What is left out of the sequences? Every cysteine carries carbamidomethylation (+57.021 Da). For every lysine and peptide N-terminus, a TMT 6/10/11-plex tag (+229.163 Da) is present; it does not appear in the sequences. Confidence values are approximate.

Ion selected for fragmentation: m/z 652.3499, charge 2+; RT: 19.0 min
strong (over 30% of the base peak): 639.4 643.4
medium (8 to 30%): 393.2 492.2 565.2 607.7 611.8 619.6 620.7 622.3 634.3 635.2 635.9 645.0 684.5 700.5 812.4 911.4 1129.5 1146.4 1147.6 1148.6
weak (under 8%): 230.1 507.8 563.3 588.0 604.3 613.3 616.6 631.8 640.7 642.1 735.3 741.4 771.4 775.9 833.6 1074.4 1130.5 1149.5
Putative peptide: YVAHSGIGDR
Match confidence: 99%
Close rivals: n/a
Elemental formula: C54[13C]4H91N16[15N]O17
Monoisotopic mass: 1302.6883 Da
Mass error: -2.4 ppm
Cleavages seen: 6 of 9
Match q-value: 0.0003
Observed mass: 1302.685 Da
Order not shown by the fragments: S5-G8
Matched peaks: b1 (393.2); b2 (492.2); b8++ (507.8); b3 (563.3); b9++ (565.2); y6 (604.3); prec-H2O++ (643.4); b4 (700.5); y7 (741.4); y8 (812.4); y9 (911.4); b9 (1129.5); b9 isotope (1130.5)

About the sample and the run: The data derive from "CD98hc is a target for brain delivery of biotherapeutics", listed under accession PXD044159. Derived from Homo sapiens. Enzyme: trypsin. Recorded with CID fragmentation (instrument: Orbitrap Fusion). Fragment masses are of low resolution, good to about 0.5 m/z.